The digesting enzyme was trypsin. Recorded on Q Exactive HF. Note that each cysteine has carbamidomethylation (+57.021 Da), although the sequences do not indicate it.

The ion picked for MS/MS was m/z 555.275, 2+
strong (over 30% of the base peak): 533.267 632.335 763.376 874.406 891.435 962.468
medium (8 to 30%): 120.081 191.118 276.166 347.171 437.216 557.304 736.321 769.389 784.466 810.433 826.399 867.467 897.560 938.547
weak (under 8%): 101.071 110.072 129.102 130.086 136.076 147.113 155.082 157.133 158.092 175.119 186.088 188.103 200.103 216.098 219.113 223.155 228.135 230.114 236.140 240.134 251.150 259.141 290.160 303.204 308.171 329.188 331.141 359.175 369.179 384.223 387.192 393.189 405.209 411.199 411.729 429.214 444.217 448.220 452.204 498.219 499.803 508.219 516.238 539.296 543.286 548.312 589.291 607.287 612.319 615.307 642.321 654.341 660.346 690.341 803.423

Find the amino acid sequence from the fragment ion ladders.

The precursor, m/z 555.275 with charge state 2+, has neutral mass 1108.535 Da.

y-ion series, C-terminus onward, starting at 19.018 (water plus a proton):
y1 175.119: +156.101 = R
y2 276.166: +101.047 = T
y3 405.209: +129.043 = E
y4 533.267: +128.058 = Q
y5 632.335: +99.068 = V
y6 763.376: +131.041 = M
y7 891.435: +128.059 = Q
y8 962.468: +71.033 = A
From: last y ion; to: whole peptide (MH+); difference: 147.07 = F

Start at 1.007 (a proton) and follow the b series from the N-terminus:
b2 219.113: +218.106 = a gap that fits A + F (order open)
b3 347.171: +128.058 = Q

With a calculated mass of 1108.534 Da, FAQMVQETR is the matched peptide.

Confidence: 99%
Identified fragments: 175.119 (y1); 276.166 (y2); 405.209 (y3); 533.267 (y4); 632.335 (y5); 763.376 (y6); 891.435 (y7); 962.468 (y8); 219.113 (b2); 347.171 (b3); 158.092 (y1-NH3); 259.141 (y2-NH3); 516.238 (y4-NH3); 615.307 (y5-NH3); 874.406 (y7-NH3); 437.216 (y7-H2O++); 191.118 (a2); 200.103 (int AQ); 228.135 (int VQ); 331.141 (int AQM); 359.175 (int QMV); 101.071 (imm. Q); 120.081 (imm. F)